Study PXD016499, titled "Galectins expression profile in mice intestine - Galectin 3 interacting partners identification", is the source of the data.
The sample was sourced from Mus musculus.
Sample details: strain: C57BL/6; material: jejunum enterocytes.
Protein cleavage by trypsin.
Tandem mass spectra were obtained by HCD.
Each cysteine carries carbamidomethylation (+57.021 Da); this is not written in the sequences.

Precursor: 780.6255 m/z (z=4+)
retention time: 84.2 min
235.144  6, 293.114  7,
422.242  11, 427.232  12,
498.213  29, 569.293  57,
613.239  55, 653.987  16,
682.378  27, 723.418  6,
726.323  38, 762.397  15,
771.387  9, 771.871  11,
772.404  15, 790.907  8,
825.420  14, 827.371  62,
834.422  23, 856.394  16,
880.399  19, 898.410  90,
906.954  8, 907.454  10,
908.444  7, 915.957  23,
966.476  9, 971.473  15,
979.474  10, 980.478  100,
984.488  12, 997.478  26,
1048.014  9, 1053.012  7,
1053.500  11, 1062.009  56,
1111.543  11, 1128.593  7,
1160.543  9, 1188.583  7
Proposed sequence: (ac)-RLDHYEKPELSLGSYEYVATLDYCR 0.30
Observed mass: 3118.473 Da
Ion assignments: 293.114 = internal-YE, 427.232 = b3, 498.213 = y3, 613.239 = y4, 653.987 = b16+++, 726.323 = y5, 762.397 = b12++, 790.907 = b13++, 825.420 = b14-H2O++, 827.371 = y6, 834.422 = b14++, 856.394 = b6, 880.399 = y7-H2O, 898.410 = y7, 906.954 = b15-H2O++, 907.454 = b15-H2O++ iso1, 915.957 = b15++, 966.476 = b7-H2O, 971.473 = b16-H2O++, 979.474 = y8-H2O, 980.478 = b16++, 984.488 = b7, 997.478 = y8, 1053.012 = b17-H2O++, 1053.500 = b17-NH3++, 1062.009 = b17++, 1111.543 = b18++, 1160.543 = y9, 1188.583 = b20-H2O++